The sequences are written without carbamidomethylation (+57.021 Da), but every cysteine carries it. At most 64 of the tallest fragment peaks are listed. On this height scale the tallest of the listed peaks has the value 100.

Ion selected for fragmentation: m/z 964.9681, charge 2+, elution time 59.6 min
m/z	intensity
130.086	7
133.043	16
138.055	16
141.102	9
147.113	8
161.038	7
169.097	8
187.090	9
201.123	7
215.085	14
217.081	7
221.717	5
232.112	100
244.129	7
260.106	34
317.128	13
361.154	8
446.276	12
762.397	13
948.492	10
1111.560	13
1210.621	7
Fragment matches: 232.112 a2, 260.106 b2, 133.043 a1, 317.128 internal-GMQ, 762.397 y6, 1111.560 y9, 446.276 y3, 948.492 y8, 361.154 b3, 147.113 y1, 1210.621 y10, 201.123 internal-VT, 217.081 internal-TD, 244.129 internal-SGV, 130.086 y1-NH3
ID: CVTDSGVVYSVGMQWLK
Assignment confidence: very high, 99%
Modified residues: only the fixed ones; Theoretical neutral mass: 1927.9172 Da; Mass error: +2.3 ppm; Bonds covered: 8 of 16; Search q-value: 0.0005; Source protein: Fibronectin (FN1, Q28377); Position in protein: 308-324; Protein's organism: Equus caballus; Cleavage: one end was not made by the enzyme; Order not shown by the fragments: C1-V2, D4-V7, S10-V11, G12-Q14, W15-L16

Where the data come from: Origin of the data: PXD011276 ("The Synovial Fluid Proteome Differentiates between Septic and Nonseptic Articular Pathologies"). Organism(s): Equus caballus. Conditions of this sample: material: synovial fluid; health: healthy; collection: post mortem, abattoir; extract: ProteoMiner low-abundance protein enrichment, on-bead tryptic digest. Cleaved with trypsin. Recorded on Q Exactive.